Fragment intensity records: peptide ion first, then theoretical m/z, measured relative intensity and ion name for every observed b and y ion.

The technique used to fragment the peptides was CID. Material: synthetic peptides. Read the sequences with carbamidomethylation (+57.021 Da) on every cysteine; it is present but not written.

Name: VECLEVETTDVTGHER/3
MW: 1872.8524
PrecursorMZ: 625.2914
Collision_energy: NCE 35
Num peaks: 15
229.118 6 b2
389.149 5 b3
498.242 2 y4
502.233 2 b4
508.244 4 y9^2
572.765 6 y10^2
599.290 3 y5
686.821 22 y12^2
698.358 1 y6
730.344 2 b6
743.363 28 y13^2
813.385 1 y7
823.378 100 y14^2
887.899 12 y15^2
1015.480 1 y9

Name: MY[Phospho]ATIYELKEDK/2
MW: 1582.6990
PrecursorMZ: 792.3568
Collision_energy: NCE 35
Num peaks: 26
262.140 5 y2
375.077 21 b2
391.182 11 y3
446.115 16 b3
519.277 18 y4
547.162 30 b4
569.803 3 y9^2
597.269 4 b9^2
605.322 9 y10^2
632.361 32 y5
660.246 15 b5
661.791 9 b10^2
719.304 16 b11^2
726.837 10 y11^2
761.404 51 y6
823.310 6 b6
924.467 100 y7
952.352 9 b7
1037.551 29 y8
1065.436 9 b8
1138.599 23 y9
1193.531 6 b9
1209.636 29 y10
1322.574 7 b10
1437.601 15 b11
1452.666 3 y11

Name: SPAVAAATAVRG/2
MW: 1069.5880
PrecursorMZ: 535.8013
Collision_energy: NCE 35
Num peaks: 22
185.092 3 b2
232.140 4 y2
256.129 12 b3
331.209 8 y3
355.198 17 b4
402.246 13 y4
408.240 5 y9^2
426.235 22 b5
443.759 2 y10^2
492.285 5 y11^2
497.272 53 b6
498.285 100 b11^2
503.294 30 y5
568.309 9 b7
574.331 20 y6
645.368 28 y7
669.357 6 b8
716.405 54 y8
740.394 4 b9
815.473 9 y9
839.462 5 b10
886.510 4 y10

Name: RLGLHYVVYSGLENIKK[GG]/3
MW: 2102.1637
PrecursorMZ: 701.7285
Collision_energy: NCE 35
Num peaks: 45
261.156 24 y1
270.192 2 b2
289.182 14 b5^2
308.692 2 y4^2
327.214 4 b3
370.714 37 b6^2
373.214 4 y5^2
389.251 21 y2
420.248 71 b7^2
429.756 6 y6^2
440.298 12 b4
458.267 8 y7^2
469.782 100 b8^2
501.783 13 y8^2
502.335 13 y3
551.314 41 b9^2
577.357 33 b5
583.314 16 y9^2
594.830 46 b10^2
616.378 54 y4
623.341 29 b11^2
632.848 12 y10^2
679.883 58 b12^2
682.383 33 y11^2
740.420 15 b6
744.404 42 b13^2
745.420 38 y5
763.914 7 y12^2
801.425 44 b14^2
832.444 7 y13^2
839.489 22 b7
858.504 79 y6
888.986 8 y14^2
915.526 51 y7
917.497 8 y15^2
922.015 43 b16^2
938.557 27 b8
974.039 5 y16^2
1002.558 34 y8
1101.620 8 b9
1165.621 20 y9
1188.652 3 b10
1245.674 3 b11
1264.690 9 y10
1363.758 3 y11

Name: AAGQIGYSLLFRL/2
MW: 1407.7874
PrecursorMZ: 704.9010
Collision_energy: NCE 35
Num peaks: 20
288.203 11 y2
328.162 8 b4
435.271 29 y3
441.246 17 b5
498.267 4 b6
541.324 5 y9^2
548.355 25 y4
605.353 4 y10^2
633.864 8 y11^2
639.354 46 b12^2
661.330 25 b7
669.382 3 y12^2
748.362 37 b8
861.446 8 b9
911.535 20 y7
968.556 100 y8
974.531 16 b10
1081.641 31 y9
1121.599 11 b11
1266.720 2 y11

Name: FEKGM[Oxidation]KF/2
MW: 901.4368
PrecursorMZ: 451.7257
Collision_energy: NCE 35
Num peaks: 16
166.086 25 y1
249.623 8 y4^2
277.118 47 b2
294.181 11 y2
305.139 7 b5^2
313.670 22 y5^2
369.186 100 b6^2
378.191 82 y6^2
405.213 3 b3
441.217 9 y3
462.235 6 b4
498.238 29 y4
609.270 32 b5
626.333 82 y5
737.365 34 b6
755.376 15 y6

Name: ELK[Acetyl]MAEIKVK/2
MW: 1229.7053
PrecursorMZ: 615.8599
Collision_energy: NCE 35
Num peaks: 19
243.134 4 b2
246.181 14 y2
372.683 3 b6^2
374.276 28 y3
413.239 32 b3
487.360 41 y4
493.273 1 b8^2
494.797 72 y8^2
542.807 11 b9^2
544.280 8 b4
551.339 21 y9^2
687.440 64 y6
744.360 13 b6
818.480 100 y7
857.444 12 b7
985.539 4 b8
988.586 24 y8
1084.607 27 b9
1101.670 10 y9

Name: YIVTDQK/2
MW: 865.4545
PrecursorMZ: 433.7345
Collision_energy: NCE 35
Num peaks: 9
275.171 10 y2
277.155 41 b2
376.223 6 b3
390.198 2 y3
491.246 15 y4
590.314 100 y5
592.298 12 b5
703.398 2 y6
720.356 1 b6

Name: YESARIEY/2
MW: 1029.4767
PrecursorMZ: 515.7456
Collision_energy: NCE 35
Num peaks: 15
182.081 16 y1
293.113 50 b2
311.124 2 y2
360.687 1 b6^2
380.145 4 b3
424.208 2 y3
425.209 18 b7^2
434.214 1 y7^2
580.309 4 y4
607.283 4 b5
651.346 7 y5
720.367 13 b6
738.378 100 y6
849.410 35 b7
867.421 5 y7

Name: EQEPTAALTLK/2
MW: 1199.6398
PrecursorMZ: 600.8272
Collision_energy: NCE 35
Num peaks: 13
258.108 3 b2
260.197 6 y2
361.245 25 y3
387.151 4 b3
407.755 43 y8^2
472.277 10 y9^2
474.329 34 y4
545.366 41 y5
616.403 18 y6
717.451 6 y7
814.503 100 y8
840.410 2 b8
943.546 19 y9

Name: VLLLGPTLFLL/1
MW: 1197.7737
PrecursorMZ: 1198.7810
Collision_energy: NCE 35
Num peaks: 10
439.328 4 b4
496.349 2 b5
694.450 8 b7
703.439 12 y6
760.460 32 y7
807.534 28 b8
873.544 20 y8
954.602 100 b9
986.628 15 y9
1067.686 100 b10

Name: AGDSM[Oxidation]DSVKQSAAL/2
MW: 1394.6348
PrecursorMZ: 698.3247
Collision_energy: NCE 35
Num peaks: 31
203.139 3 y2
244.093 1 b3
274.176 2 y3
331.125 2 b4
361.208 3 y4
454.195 2 b9^2
459.748 3 y9^2
478.160 6 b5
489.267 5 y5
518.224 4 b10^2
533.266 3 y10^2
561.740 6 b11^2
576.782 5 y11^2
593.187 17 b6
597.259 39 b12^2
617.362 53 y6
632.777 100 b13^2
634.295 13 y12^2
662.806 4 y13^2
680.219 38 b7
716.430 9 y7
779.288 54 b8
803.462 10 y8
907.383 12 b9
918.489 12 y9
1035.441 12 b10
1065.525 14 y10
1122.473 14 b11
1152.557 1 y11
1193.510 28 b12
1264.547 3 b13

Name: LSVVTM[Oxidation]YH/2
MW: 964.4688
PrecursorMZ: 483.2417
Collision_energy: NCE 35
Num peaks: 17
156.077 2 y1
201.123 34 b2
284.115 2 y4^2
300.192 14 b3
319.140 13 y2
333.649 3 y5^2
383.184 40 y6^2
399.260 32 b4
426.700 28 y7^2
466.175 40 y3
500.308 5 b5
567.223 100 y4
647.343 7 b6
666.292 87 y5
765.360 66 y6
810.407 1 b7
852.392 14 y7